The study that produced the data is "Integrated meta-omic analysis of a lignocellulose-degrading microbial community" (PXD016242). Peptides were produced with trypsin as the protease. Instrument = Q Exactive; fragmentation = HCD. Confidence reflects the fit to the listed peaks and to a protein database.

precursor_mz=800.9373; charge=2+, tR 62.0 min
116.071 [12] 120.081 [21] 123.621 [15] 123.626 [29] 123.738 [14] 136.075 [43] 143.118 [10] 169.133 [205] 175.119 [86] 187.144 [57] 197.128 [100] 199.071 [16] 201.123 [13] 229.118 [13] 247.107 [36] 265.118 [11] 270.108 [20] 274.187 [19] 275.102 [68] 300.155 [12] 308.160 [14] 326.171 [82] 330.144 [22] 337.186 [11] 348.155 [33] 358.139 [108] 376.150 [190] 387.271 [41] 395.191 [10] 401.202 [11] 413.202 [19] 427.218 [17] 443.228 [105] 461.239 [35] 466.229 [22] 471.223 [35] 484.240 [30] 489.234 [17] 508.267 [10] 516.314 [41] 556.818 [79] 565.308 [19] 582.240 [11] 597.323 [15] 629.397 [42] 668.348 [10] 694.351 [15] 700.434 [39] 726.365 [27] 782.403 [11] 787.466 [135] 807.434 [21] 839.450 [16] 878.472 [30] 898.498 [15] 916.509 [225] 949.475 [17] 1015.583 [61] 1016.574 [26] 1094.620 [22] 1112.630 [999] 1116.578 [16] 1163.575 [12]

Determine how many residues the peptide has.
The peptide is 14 residues long.

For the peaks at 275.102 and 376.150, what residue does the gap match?
The distance between the peaks is 101.048, which fits the residue mass of threonine (T), 101.048.

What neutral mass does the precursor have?
1599.860 Da, found by subtracting 1.00728 from the m/z and multiplying the difference by 2.

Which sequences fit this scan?
[Gln->pyro-Glu]-QYTIPVESAIELVR
Match confidence: firm
Could also be: none close

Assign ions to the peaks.
136.075 = Imm-Y, 169.133 = int. PV-CO, 175.119 = y1, 197.128 = int. PV, 201.123 = int. VE-CO, 229.118 = int. VE, 247.107 = a2, 265.118 = int. YT, 274.187 = y2, 275.102 = b2, 308.160 = int. PVE-H2O, 326.171 = int. PVE, 348.155 = a3, 358.139 = b3-H2O, 376.150 = b3, 387.271 = y3, 401.202 = int. ESAI, 413.202 = int. PVES, 461.239 = a4, 471.223 = b4-H2O, 484.240 = int. PVESA, 489.234 = b4, 516.314 = y4, 556.818 = y10^2, 597.323 = int. PVESAI, 629.397 = y5, 700.434 = y6, 787.466 = y7, 898.498 = y8-H2O, 916.509 = y8, 1015.583 = y9, 1094.620 = y10-H2O, 1112.630 = y10

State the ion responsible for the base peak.
Assignment for m/z 1112.630: y10, i.e. the last 10 residues (PVESAIELVR), charge 1+.

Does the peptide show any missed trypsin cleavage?
No.